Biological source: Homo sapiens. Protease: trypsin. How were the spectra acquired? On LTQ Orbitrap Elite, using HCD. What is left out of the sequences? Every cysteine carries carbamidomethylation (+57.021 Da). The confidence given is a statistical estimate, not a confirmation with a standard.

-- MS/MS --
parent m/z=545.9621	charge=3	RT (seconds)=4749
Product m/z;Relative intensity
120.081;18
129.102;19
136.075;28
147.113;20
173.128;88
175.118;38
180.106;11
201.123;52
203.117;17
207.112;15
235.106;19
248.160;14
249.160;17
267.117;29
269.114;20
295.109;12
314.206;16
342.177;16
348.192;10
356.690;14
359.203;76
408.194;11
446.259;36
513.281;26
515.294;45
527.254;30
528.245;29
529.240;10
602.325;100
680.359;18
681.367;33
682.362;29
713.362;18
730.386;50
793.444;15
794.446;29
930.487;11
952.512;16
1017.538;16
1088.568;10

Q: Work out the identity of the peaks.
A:
m/z 602.33: y6
m/z 173.13: a2
m/z 359.20: y3
m/z 201.12: b2
m/z 730.39: y7
m/z 515.29: y5
m/z 175.12: y1
m/z 136.08: immonium Y
m/z 235.11: int YA
m/z 713.36: y7-NH3
m/z 342.18: y3-NH3
m/z 314.21: b3
m/z 1017.54: y10
m/z 207.11: int YA-CO
m/z 356.69: y7-H2O++
m/z 180.11: y3++
m/z 930.49: y9
m/z 348.19: int IYA
m/z 1088.57: y11

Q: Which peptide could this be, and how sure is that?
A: SLIYAASSLQSGVPSR (prob. 99%)

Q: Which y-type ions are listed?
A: y1, y3, y5, y6, y7, y9, y10 and y11.

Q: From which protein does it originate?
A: Immunoglobulin kappa variable 1D-16 (IGKV1D-16, P01601), residues 68 to 83.